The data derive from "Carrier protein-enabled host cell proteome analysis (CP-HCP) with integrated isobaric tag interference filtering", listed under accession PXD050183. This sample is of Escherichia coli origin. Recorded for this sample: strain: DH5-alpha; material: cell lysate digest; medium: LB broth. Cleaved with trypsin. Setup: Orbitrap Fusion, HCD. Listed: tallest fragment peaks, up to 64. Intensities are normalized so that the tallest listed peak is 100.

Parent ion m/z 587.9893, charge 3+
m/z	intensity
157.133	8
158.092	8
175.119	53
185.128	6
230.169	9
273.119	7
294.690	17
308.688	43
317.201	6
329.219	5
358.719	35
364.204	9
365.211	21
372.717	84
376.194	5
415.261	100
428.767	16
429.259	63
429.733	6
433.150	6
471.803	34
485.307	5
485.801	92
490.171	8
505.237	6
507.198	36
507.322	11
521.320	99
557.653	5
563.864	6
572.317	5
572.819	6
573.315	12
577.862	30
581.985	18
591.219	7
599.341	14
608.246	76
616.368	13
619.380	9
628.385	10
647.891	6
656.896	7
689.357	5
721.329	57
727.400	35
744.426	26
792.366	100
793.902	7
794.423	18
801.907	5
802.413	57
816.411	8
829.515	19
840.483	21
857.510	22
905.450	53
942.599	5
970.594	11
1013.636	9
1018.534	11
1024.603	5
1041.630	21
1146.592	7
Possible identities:
  (+229.16)-RTEQILALTGC(+57.02)DR [99%]
Calculated mass: 1760.9406 Da | Error: +3.1 ppm | Bonds covered: 9 of 12 | Protein: Transaldolase A (talA, P0A869) | Protein's organism: Escherichia coli | Precursor neutral mass: 1760.946 Da | Order taken from the database: R1-E3, C11-D12
Ion assignments:
y(1)	175.119
y(4)	507.198
y(5)	608.246
y(6)	721.329
y(7)	792.366
y(8)	905.450
y(9)	1018.534
y(10)	1146.592
b(3)	616.368
b(3)^2	308.688
b(4)	744.426
b(4)^2	372.717
b(5)	857.510
b(5)^2	429.259
b(6)	970.594
b(6)^2	485.801
b(7)	1041.630
b(7)^2	521.320
b(8)^2	577.862
b(9)^2	628.385
b(10)^2	656.896
b(12)^2	794.423
y(1)-NH3	158.092
y(2)-NH3	273.119
y(3)-NH3	433.150
y(4)-NH3	490.171
y(5)-NH3	591.219
b(3)-NH3	599.341
b(4)-NH3	727.400
b(4)-NH3^2	364.204
b(5)-NH3	840.483
b(7)-NH3	1024.603
b(9)-H2O^2	619.380
b(10)-H2O^2	647.891
a(5)	829.515
a(6)	942.599
a(7)	1013.636
prec-H2O^3	581.985
int LA-CO	157.133
int LA	185.128